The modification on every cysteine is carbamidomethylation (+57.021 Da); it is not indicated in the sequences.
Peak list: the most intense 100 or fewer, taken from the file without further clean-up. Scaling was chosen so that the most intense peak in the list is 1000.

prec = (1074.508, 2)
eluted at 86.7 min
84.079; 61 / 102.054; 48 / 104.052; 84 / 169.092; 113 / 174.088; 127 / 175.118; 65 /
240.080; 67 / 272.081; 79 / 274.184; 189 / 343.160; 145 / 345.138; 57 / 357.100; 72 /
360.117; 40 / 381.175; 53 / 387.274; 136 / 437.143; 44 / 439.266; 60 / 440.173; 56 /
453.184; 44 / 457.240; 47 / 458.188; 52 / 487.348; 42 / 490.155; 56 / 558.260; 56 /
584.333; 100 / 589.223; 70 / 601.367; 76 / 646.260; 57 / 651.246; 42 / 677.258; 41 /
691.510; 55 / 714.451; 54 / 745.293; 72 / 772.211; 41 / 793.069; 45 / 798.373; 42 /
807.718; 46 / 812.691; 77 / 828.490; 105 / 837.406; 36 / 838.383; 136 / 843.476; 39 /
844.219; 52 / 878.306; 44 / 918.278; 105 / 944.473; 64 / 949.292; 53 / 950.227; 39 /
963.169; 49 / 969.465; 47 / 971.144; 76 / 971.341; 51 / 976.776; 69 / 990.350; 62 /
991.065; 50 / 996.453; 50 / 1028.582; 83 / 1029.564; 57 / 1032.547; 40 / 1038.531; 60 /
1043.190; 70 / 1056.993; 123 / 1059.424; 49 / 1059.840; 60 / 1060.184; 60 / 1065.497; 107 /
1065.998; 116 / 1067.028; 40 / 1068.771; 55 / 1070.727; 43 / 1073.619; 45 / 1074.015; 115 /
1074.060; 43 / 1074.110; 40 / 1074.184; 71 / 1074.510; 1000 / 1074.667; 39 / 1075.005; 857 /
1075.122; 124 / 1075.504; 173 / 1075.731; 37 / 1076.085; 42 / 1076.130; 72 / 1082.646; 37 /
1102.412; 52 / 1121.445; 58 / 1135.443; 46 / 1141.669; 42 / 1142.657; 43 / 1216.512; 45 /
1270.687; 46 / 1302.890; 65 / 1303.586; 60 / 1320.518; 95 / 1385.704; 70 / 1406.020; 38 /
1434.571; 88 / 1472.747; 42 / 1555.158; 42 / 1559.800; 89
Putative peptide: VGADDMSSDEIAENIDVIVR, firm, 99%
Modified residues: none | Formula: C88H146N24O36S | Calculated mass: 2147.0052 Da | Share of listed intensity explained: 51% | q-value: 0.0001 | Species: Haloferax mediterranei
Peak annotations: 1074.510: precursor++, 1075.005: precursor++ 13C, 274.184: y2, 1075.504: precursor++ 13C2, 343.160: b4, 387.274: y3, 1065.998: precursor-H2O++ 13C, 1065.497: precursor-H2O++, 828.490: y7, 584.333: y5-NH3, 1320.518: b13, 1559.800: y14, 1434.571: b14, 104.052: imm M, 1028.582: y9, 601.367: y5, 745.293: b8-H2O, 1385.704: y12, 589.223: b6, 175.118: y1, 440.173: b5-H2O, 714.451: y6, 1102.412: b11-H2O, 458.188: b5, 996.453: y18++, 102.054: imm E, 1270.687: y11, 878.306: b9, 1472.747: y13, 1141.669: y10, 837.406: y15-NH3++

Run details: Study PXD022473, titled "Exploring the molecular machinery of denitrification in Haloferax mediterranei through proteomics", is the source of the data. Source species: Haloferax mediterranei ATCC 33500. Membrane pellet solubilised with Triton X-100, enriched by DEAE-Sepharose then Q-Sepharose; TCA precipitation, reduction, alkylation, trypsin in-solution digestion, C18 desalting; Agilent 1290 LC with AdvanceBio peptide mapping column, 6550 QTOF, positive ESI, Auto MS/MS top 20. Proteolysis: trypsin. Which fragmentation method? CID.